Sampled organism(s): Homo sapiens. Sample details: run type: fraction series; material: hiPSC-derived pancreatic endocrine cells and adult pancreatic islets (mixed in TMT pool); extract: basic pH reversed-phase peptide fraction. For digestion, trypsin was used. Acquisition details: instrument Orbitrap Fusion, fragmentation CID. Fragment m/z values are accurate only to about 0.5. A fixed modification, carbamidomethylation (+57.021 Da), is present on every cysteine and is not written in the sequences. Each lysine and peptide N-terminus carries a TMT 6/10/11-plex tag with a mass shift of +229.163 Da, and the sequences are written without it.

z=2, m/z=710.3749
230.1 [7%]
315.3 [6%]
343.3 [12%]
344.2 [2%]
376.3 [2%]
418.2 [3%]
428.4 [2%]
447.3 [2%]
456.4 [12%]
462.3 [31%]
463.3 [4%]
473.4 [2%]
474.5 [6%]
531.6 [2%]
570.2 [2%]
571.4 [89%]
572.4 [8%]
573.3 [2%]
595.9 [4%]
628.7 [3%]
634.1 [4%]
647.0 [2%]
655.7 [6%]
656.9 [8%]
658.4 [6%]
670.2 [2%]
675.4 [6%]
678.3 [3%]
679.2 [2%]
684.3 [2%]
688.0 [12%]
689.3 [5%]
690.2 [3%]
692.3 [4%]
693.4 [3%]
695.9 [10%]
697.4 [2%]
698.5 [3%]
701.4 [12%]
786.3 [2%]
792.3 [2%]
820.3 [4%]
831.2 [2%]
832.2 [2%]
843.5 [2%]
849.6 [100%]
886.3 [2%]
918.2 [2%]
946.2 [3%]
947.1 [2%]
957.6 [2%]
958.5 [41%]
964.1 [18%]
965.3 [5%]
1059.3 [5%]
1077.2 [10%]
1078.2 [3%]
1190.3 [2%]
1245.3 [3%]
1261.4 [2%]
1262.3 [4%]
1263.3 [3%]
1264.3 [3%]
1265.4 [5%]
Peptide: LLN[Deamidated]GSAGDTWR
Confidence in the match: confident, 99%
Chemical formula: C59[13C]4H99N16[15N]O20
Mass error: -0.3 ppm
Share of listed intensity explained: 62%
Bond coverage: 5 of 10
Protein: Tumor necrosis factor receptor superfamily member 16 (NGFR, P08138)
Position in protein: 350-360
Order not shown by the fragments: G4-G7, T9-R11
Fragment ions: 849.6 -> y8, 571.4 -> b3, 958.5 -> b8, 462.3 -> y3, 343.3 -> b1, 701.4 -> prec-H2O 2+, 456.4 -> b2, 572.4 -> b3 M+1, 315.3 -> a1, 463.3 -> y3 M+1, 698.5 -> b5-NH3, 697.4 -> b5-H2O, 428.4 -> a2, 843.5 -> b7